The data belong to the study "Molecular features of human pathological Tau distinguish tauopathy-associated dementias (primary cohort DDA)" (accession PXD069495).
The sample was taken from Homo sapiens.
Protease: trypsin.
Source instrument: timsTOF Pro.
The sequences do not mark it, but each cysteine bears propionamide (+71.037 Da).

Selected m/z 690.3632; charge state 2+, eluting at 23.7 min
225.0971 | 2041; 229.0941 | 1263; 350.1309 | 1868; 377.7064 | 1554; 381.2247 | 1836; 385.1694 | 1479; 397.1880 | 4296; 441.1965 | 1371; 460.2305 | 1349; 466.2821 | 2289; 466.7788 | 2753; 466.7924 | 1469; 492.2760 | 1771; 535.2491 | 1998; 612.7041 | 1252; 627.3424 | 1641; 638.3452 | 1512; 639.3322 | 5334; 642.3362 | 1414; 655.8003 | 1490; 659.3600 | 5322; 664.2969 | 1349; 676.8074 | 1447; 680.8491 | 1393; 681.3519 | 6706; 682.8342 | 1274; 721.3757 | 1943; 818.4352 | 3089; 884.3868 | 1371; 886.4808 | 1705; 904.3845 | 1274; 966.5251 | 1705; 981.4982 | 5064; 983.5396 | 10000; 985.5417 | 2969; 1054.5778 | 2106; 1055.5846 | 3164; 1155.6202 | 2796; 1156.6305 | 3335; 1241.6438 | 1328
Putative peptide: SHTAPQVLFSHR [98%]
PTMs: none; Mass error: +0.9 ppm; Backbone bonds with an ion: 6 of 11; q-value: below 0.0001; Source protein: Actin-related protein 2/3 complex subunit 2 (ARPC2, O15144); Neutral mass: 1378.712 Da; Residues the ladder does not order: S1-H2, Q6-V7, L8-F9, S10-R12
Assignments: 225.0971 [b2] | 397.1880 [b4] | 492.2760 [y8^2] | 638.3452 [y11-NH3^2] | 642.3362 [y5-NH3] | 659.3600 [y5] | 681.3519 [prec-H2O^2] | 721.3757 [b7] | 886.4808 [y7] | 966.5251 [y8-NH3] | 981.4982 [b9] | 983.5396 [y8] | 1054.5778 [y9] | 1155.6202 [y10] | 1156.6305 [y10 M+1]